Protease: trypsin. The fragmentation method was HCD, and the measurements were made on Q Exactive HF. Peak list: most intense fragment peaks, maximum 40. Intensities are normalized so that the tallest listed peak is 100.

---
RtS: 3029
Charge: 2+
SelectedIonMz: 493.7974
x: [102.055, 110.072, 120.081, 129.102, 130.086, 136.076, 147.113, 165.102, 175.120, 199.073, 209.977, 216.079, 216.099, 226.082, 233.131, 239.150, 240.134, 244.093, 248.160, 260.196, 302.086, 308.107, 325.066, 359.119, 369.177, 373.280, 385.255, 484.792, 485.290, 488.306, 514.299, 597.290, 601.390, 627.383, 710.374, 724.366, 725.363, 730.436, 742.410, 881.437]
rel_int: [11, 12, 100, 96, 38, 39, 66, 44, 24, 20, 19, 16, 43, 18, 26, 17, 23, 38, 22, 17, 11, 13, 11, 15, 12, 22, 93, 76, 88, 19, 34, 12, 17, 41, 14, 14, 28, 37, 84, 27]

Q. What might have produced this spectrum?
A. {"QKEIDLLK": "very strong"}

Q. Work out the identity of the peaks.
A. 129.102 = y1-H2O, 485.290 = precursor-H2O^2 13C, 484.792 = precursor-H2O^2, 147.113 = y1, 130.086 = y1-NH3, 730.436 = y6, 240.134 = b2-NH3, 373.280 = y3, 488.306 = y4, 260.196 = y2, 601.390 = y5, 239.150 = b2-H2O, 710.374 = b6-NH3, 597.290 = b5-NH3, 369.177 = b3-NH3, 102.055 = Imm-E